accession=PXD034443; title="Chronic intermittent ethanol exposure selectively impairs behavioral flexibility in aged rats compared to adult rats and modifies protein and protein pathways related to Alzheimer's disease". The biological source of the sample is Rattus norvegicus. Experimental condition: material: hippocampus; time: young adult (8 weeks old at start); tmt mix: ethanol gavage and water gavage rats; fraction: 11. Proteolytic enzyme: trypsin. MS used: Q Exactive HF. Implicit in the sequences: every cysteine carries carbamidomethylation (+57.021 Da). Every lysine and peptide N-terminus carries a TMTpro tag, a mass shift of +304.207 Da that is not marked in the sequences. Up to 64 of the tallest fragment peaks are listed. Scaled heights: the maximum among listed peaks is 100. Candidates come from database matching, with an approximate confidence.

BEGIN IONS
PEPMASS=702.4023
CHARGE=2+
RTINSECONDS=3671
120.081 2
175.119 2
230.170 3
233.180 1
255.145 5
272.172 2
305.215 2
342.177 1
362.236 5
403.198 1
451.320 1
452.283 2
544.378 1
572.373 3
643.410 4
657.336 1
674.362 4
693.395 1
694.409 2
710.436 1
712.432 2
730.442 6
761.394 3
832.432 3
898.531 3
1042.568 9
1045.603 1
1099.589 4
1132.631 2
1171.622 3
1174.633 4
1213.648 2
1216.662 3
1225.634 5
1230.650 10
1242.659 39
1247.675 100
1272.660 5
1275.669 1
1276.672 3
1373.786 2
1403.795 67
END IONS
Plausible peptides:
#1 GPLASPAFSPR 99%
Modified residues: only the fixed ones | Chemical formula: C58[13C]7H103N15[15N]2O17 | Theoretical neutral mass: 1402.7893 Da | Mass error: +0.5 ppm | Backbone bonds with an ion: 8 of 10
Identified fragments:
175.119  y1
272.172  y2
674.362  y6
761.394  y7
832.432  y8
1042.568  y10
362.236  b1
572.373  b3
643.410  b4
730.442  b5
898.531  b7
1045.603  b8
1132.631  b9
255.145  y2-NH3
342.177  y3-NH3
657.336  y6-NH3
712.432  b5-H2O
544.378  a3
693.395  precursor-H2O 2+
1403.795  precursor
120.081  F immonium
305.215  cleaved tag